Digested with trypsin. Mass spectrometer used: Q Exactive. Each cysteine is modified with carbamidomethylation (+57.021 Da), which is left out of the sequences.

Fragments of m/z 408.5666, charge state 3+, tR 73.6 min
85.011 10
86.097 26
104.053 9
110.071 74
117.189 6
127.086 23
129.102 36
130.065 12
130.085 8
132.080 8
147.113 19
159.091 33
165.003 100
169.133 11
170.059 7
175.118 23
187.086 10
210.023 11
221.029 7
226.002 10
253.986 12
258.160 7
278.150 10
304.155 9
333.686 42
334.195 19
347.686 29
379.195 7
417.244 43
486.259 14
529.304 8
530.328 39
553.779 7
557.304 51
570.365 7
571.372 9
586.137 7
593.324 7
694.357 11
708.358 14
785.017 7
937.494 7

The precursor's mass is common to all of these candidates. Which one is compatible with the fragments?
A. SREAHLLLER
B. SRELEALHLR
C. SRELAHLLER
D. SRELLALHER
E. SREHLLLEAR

Candidate C.

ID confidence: 99%
What each peak is: 110.071 [imm. H], 557.304 [b5], 417.244 [y3], 530.328 [y4], 347.686 [b6^2+], 86.097 [imm. L/I], 175.118 [y1], 334.195 [y5^2+], 486.259 [b4], 694.357 [b6], 529.304 [a5]